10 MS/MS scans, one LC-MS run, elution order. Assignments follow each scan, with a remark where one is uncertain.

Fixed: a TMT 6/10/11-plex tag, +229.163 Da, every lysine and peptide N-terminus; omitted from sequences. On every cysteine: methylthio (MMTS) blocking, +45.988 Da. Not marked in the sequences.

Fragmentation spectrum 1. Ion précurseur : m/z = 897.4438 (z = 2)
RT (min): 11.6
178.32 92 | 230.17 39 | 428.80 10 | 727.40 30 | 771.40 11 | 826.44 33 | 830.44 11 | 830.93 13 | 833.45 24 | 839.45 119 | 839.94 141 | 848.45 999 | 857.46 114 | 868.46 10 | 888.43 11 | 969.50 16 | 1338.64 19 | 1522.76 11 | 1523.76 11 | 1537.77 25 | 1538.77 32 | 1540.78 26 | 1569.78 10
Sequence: NRTGS[Phospho]TSSSSSGK
ID confidence: 40%
Alternative assignments: NRT[Phospho]GSTSSSSSGK (prob. 20%)
Fragment matches for the first candidate:
230.17,cleaved tag
727.40,b(5)-98
848.45,p-98^2
868.46,y(7)
888.43,p-18^2
969.50,y(8)

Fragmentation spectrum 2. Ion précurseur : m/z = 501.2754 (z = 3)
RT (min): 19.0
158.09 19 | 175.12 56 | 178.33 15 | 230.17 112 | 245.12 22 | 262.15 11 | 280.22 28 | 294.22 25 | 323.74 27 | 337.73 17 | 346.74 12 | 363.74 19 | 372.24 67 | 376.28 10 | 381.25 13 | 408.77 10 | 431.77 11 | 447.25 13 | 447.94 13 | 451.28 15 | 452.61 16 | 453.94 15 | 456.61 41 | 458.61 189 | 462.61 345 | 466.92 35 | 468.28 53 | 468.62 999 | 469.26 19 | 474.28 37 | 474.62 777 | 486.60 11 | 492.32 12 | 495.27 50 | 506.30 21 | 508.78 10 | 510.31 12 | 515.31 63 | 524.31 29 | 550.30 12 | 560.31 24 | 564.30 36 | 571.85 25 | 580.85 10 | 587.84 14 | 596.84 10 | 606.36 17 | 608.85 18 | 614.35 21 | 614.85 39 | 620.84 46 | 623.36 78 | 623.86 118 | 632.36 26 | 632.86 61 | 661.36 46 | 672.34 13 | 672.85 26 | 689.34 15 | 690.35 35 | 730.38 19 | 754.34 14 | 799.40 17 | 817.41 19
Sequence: KSS[Phospho]TGQISR
ID confidence: 90%
Alternative assignments: KS[Phospho]STGQISR (prob. 5%)
Molecular formula: C54[13C]8H111N16[15N]2O22P
Bonds covered: 7 of 8
Stretches of unproven order: G5-Q6
Fragment matches for the first candidate:
158.09,y(1)-17
175.12,y(1)
230.17,cleaved tag
245.12,y(2)-17
262.15,y(2)
294.22,b(1)^2
337.73,b(2)^2
372.24,b(3)-98^2
451.28,b(5)-98^2
468.62,p-98^3
495.27,p-18^3
515.31,b(6)-98^2
560.31,y(5)
564.30,b(6)^2
571.85,b(7)-98^2
620.84,b(7)^2
661.36,y(6)
730.38,y(7)-98
817.41,y(8)-98

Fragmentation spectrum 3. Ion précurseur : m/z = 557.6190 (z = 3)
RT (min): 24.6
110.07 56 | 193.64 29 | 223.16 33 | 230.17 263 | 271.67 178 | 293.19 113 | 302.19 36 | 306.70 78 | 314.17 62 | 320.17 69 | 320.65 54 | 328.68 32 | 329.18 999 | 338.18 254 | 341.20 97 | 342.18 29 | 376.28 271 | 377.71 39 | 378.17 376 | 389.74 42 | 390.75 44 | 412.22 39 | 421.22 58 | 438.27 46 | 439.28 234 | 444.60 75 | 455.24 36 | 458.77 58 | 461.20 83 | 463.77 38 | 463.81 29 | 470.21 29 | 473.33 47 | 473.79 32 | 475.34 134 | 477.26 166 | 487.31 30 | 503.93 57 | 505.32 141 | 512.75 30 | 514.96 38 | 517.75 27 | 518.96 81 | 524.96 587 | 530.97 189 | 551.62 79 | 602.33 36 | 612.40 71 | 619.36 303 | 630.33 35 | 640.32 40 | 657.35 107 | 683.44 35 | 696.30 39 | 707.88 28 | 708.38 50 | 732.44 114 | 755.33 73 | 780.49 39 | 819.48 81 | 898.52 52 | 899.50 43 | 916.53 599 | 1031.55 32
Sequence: RSS[Phospho]DPSLNEK
ID confidence: 50%
Alternative assignments: RS[Phospho]SDPSLNEK (prob. 45%)
Fragment matches for the first candidate:
193.64,b(1)^2
230.17,cleaved tag
271.67,b(3)-98^2
320.65,b(3)^2
329.18,b(4)-98^2
376.28,y(1)
377.71,b(5)-98^2
378.17,b(4)^2
412.22,int(PSLN)
421.22,b(6)-98^2
458.77,y(6)^2
461.20,b(6)-18^2
470.21,b(6)^2
487.31,y(2)-18
505.32,y(2)
517.75,b(7)-18^2
524.96,p-98^3
551.62,p-18^3
602.33,y(3)-17
619.36,y(3)
657.35,b(4)-98
732.44,y(4)
755.33,b(4)
819.48,y(5)
898.52,y(6)-18
899.50,y(6)-17
916.53,y(6)
1031.55,y(7)

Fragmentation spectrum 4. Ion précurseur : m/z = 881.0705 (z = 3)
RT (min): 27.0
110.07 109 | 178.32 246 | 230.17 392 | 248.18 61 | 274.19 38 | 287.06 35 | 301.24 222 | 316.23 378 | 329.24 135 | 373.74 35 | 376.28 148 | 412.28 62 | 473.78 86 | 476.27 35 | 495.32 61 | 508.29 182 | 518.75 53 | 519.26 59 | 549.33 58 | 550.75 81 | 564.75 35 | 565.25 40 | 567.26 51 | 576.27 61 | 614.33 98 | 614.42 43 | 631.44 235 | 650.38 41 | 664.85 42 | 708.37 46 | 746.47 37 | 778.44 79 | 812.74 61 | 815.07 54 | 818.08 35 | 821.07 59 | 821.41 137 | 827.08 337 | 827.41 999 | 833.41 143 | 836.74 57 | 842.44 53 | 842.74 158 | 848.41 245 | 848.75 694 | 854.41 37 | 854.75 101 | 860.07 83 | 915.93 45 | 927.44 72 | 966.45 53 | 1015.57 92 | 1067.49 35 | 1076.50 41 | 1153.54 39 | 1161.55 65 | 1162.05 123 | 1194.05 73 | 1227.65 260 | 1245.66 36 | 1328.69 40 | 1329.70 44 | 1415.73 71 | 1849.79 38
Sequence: VM[Oxidation]HTQCHSTPDS[Phospho]AEDVRK
ID confidence: 99%
Alternative assignments: none close
Molecular formula: C99[13C]8H176N29[15N]2O38PS3
Bonds covered: 8 of 17
Stretches of unproven order: H3-Q5, C6-H7, S8-S12, A13-E14, V16-R17
Fragment matches:
110.07,H immonium
230.17,cleaved tag
301.24,a(1)
316.23,y(3)^2
329.24,b(1)
373.74,y(4)^2
376.28,y(1)
412.28,b(2)-64
473.78,y(6)^2
476.27,b(2)
508.29,y(7)-98^2
549.33,b(3)-64
564.75,b(7)^2
565.25,b(7)^2 13C
614.33,y(9)-98^2
614.42,y(3)-17
631.44,y(3)
650.38,b(4)-64
664.85,y(10)-98^2
708.37,y(11)-98^2
746.47,y(4)
778.44,b(5)-64
842.44,b(5)
848.41,p-98^3
848.75,p-98^3 13C
927.44,b(6)-64
1015.57,y(7)-98
1227.65,y(9)-98
1328.69,y(10)-98
1329.70,y(10)-98 13C
1415.73,y(11)-98

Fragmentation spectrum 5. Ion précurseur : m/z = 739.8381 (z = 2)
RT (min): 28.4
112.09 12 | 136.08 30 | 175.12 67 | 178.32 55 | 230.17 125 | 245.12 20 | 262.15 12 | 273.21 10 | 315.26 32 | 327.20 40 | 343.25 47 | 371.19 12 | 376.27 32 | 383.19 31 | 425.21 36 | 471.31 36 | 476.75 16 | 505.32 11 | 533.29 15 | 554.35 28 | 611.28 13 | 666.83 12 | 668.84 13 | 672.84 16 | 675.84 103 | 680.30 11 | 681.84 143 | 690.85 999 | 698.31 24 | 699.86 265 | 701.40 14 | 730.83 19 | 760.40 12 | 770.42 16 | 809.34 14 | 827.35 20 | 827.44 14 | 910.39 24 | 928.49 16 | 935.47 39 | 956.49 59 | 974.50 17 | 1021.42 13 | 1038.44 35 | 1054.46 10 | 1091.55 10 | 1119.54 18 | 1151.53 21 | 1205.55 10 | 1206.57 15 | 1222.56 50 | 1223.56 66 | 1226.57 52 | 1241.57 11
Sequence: LQT[Phospho]ESGEYSR
ID confidence: 80%
Alternative assignments: LQTES[Phospho]GEYSR (prob. 15%)
Fragment matches for the first candidate:
112.09,R-17 immonium
136.08,Y immonium
175.12,y(1)
230.17,cleaved tag
245.12,y(2)-17
262.15,y(2)
315.26,a(1)
343.25,b(1)
425.21,y(3)
471.31,b(2)
554.35,b(3)-98
611.28,y(5)
680.30,y(6)-18
690.85,p-98^2
698.31,y(6)
730.83,p-18^2
770.42,b(5)-98
809.34,y(7)-18
827.35,y(7)
827.44,b(6)-98
910.39,y(8)-98
956.49,b(7)-98
1038.44,y(9)-98
1054.46,b(7)
1119.54,b(8)-98

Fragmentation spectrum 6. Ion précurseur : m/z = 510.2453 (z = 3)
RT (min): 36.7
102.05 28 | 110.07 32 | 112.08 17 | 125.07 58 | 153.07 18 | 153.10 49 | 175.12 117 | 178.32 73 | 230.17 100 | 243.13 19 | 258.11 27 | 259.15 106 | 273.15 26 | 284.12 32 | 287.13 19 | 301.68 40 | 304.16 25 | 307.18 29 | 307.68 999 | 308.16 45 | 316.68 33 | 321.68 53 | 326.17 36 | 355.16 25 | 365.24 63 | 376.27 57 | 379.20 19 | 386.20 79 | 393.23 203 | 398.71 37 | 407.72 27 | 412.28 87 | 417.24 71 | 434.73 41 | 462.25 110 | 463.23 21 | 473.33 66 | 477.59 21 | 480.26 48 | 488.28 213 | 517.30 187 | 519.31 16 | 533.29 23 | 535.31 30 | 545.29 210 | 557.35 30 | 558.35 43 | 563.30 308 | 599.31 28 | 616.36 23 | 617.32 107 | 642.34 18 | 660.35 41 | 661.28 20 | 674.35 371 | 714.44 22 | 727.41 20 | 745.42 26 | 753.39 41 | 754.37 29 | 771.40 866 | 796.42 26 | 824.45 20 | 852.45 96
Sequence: YST[Phospho]PPGEALER
ID confidence: 95%
Alternative assignments: none close
Molecular formula: C61[13C]4H103N15[15N]O24P
Bonds covered: 10 of 10
Stretches of unproven order: none
Fragment matches:
102.05,E immonium
175.12,y(1)
230.17,cleaved tag
243.13,int(LE)
258.11,int(GEA)
284.12,int(PGE)
287.13,y(2)-17
304.16,y(2)
355.16,int(PGEA)
365.24,a(1)
386.20,y(7)^2
393.23,b(1)
417.24,y(3)
434.73,y(8)^2
462.25,b(2)-18
477.59,p-98^3
480.26,b(2)
488.28,y(4)
563.30,b(3)-98
599.31,y(5)-18
617.32,y(5)
660.35,b(4)-98
661.28,b(3)
674.35,y(6)
753.39,y(7)-18
754.37,y(7)-17
771.40,y(7)

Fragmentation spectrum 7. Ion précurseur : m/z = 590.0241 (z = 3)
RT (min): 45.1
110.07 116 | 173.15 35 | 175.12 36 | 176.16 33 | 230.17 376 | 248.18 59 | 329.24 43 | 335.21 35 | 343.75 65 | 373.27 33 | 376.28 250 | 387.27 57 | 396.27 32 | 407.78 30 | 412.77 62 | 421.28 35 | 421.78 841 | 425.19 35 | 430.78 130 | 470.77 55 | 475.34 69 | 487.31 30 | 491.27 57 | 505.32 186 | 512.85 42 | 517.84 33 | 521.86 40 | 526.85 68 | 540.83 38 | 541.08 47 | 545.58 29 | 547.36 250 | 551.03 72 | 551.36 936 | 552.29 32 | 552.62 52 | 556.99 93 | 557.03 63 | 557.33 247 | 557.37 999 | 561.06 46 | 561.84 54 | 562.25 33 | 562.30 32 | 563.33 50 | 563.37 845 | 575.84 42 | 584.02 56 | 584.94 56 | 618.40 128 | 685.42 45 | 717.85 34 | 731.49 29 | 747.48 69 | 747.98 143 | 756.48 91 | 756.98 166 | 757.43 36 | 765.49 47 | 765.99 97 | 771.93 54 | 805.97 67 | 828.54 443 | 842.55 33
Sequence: VKSS[Phospho]PLIEK
ID confidence: 98%
Alternative assignments: none close
Molecular formula: C69[13C]12H142N14[15N]3O23P
Bonds covered: 8 of 8
Stretches of unproven order: none
Fragment matches:
230.17,cleaved tag
329.24,b(1)
343.75,b(2)^2
376.28,y(1)
387.27,b(3)^2
421.78,b(4)-98^2
470.77,b(4)^2
487.31,y(2)-18
505.32,y(2)
526.85,b(6)-98^2
557.37,p-98^3
575.84,b(6)^2
584.02,p-18^3
618.40,y(3)
731.49,y(4)
828.54,y(5)
842.55,b(4)-98

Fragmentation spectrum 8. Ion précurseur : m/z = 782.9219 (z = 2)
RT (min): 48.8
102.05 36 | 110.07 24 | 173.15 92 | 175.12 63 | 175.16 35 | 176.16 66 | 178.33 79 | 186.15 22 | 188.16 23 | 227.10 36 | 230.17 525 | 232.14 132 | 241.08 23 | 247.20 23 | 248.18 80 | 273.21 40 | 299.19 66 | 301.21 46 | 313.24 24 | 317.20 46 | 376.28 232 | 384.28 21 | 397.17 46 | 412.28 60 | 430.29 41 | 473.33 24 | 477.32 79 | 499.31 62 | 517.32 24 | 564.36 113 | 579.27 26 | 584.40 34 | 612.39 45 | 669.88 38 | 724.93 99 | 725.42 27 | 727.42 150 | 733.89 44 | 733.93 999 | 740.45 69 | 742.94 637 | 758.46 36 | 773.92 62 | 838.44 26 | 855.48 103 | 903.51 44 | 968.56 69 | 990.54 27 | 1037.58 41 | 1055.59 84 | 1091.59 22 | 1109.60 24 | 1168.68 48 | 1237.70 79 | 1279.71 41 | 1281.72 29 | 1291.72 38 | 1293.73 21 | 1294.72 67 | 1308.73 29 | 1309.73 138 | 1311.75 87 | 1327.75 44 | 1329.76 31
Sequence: S[Phospho]LSLQYSTK
ID confidence: 95%
Alternative assignments: none close
Molecular formula: C61[13C]8H116N13[15N]2O23P
Bonds covered: 8 of 8
Stretches of unproven order: none
Fragment matches:
230.17,cleaved tag
376.28,y(1)
397.17,b(1)
412.28,b(2)-98
477.32,y(2)
499.31,b(3)-98
564.36,y(3)
579.27,b(3)-18
612.39,b(4)-98
727.42,y(4)
733.93,p-98^2
740.45,b(5)-98
773.92,p-18^2
855.48,y(5)
903.51,b(6)-98
968.56,y(6)
990.54,b(7)-98
1037.58,y(7)-18
1055.59,y(7)
1091.59,b(8)-98
1168.68,y(8)

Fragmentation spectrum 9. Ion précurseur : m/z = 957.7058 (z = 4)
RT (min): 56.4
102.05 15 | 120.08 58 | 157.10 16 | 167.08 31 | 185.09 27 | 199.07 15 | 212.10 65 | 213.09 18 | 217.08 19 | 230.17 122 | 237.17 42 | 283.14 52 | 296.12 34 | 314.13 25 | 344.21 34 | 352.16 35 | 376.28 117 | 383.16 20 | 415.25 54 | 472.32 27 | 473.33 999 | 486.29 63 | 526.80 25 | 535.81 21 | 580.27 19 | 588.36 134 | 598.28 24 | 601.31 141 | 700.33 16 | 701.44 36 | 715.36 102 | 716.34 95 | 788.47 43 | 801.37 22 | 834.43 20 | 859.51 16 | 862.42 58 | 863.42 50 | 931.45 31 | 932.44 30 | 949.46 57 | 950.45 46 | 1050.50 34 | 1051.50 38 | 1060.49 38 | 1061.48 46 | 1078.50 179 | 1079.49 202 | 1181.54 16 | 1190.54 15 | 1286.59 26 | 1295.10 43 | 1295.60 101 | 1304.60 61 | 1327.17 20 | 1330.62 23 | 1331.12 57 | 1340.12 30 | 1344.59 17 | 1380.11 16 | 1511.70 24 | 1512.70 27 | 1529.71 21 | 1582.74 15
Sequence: NAADNFSEPS[Phospho]ESSGAITARDEIDAPNASLDPK
ID confidence: 35%
Alternative assignments: NAADNFSEPSES[Phospho]SGAITARDEIDAPNASLDPK (prob. 25%); NAADNFSEPSESS[Phospho]GAITARDEIDAPNASLDPK (prob. 25%); NAADNFSEPSESSGAIT[Phospho]ARDEIDAPNASLDPK (prob. 15%)
Fragment matches for the first candidate:
102.05,E immonium
120.08,F immonium
185.09,int(DP-28)
199.07,int(SE-18)
212.10,int(PN)
213.09,int(DP)
217.08,int(SE)
230.17,cleaved tag
237.17,y(2)^2
283.14,int(APN)
296.12,int(SEP-18)
314.13,int(SEP)
344.21,b(1)
376.28,y(1)
415.25,b(2)
473.33,y(2)
486.29,b(3)
526.80,y(8)-18^2
535.81,y(8)^2
588.36,y(3)
598.28,int(PNASLD)
601.31,b(4)
701.44,y(4)
715.36,b(5)
788.47,y(5)
834.43,a(6)
859.51,y(6)
862.42,b(6)
931.45,b(7)-18
932.44,b(7)-17
949.46,b(7)
1050.50,a(8)
1060.49,b(8)-18
1061.48,b(8)-17
1078.50,b(8)
1295.10,b(23)-98^2
1295.60,b(23)-98^2 13C
1330.62,b(24)-98^2
1331.12,b(24)-98^2 13C

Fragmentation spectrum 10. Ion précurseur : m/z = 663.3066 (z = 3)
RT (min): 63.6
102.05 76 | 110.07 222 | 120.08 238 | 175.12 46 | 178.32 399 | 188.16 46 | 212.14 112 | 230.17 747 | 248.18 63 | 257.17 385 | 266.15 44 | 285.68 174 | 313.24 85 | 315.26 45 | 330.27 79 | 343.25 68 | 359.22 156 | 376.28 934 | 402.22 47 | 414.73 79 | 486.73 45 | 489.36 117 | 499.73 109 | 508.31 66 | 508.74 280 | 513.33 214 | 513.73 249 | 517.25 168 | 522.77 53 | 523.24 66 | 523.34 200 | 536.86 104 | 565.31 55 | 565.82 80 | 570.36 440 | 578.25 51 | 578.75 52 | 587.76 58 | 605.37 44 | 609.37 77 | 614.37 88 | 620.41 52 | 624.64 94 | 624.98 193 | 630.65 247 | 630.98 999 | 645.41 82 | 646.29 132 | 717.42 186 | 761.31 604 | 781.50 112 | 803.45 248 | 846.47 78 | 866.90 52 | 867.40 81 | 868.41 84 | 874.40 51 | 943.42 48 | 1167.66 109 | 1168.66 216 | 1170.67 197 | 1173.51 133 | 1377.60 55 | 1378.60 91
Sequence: GDDEDIS[Phospho]TEFGHK
ID confidence: 80%
Alternative assignments: GDDEDIST[Phospho]EFGHK (prob. 15%)
Fragment matches for the first candidate:
102.05,E immonium
110.07,H immonium
120.08,F immonium
230.17,cleaved tag
257.17,y(2)^2
285.68,y(3)^2
359.22,y(4)^2
376.28,y(1)
402.22,b(2)
414.73,y(5)-18^2
513.33,y(2)
517.25,b(3)
565.31,y(8)-98^2
570.36,y(3)
630.65,p-98^3
646.29,b(4)
717.42,y(4)
761.31,b(5)
846.47,y(5)
874.40,b(6)
943.42,b(7)-98
1173.51,b(9)-98
1377.60,b(11)-98
1378.60,b(11)-98 13C

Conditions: Organism(s): Mus musculus. Digestion protease: trypsin. Data were collected on Orbitrap Fusion Lumos.